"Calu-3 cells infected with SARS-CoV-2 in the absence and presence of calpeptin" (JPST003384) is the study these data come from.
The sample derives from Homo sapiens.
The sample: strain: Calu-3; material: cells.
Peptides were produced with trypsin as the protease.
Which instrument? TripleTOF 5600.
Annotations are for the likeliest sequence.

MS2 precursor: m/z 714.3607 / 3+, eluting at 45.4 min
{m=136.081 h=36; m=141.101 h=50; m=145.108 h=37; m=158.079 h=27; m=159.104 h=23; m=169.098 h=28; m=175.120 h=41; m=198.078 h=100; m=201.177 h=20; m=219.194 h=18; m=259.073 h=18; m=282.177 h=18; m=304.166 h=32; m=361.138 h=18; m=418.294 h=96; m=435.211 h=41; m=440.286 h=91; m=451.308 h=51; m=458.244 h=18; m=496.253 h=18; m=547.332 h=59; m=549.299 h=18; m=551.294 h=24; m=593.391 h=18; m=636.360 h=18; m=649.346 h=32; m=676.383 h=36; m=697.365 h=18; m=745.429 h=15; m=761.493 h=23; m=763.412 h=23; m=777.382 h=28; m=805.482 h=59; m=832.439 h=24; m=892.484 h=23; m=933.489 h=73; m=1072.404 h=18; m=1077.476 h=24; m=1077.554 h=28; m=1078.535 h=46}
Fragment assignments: 175.120 (y1), 304.166 (y2), 418.294 (b1), 547.332 (b2), 649.346 (y5), 676.383 (b3), 763.412 (b4), 777.382 (y6), 832.439 (b5-H2O), 933.489 (b6-H2O)
Peptide: [iTRAQ8plex]-LEESSTIGQDQTLMER (confidence 99%)
Intensity explained: 32%; Backbone bonds with an ion: 8 of 15; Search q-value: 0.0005; Order not shown by the fragments: S5-D10, T12-M14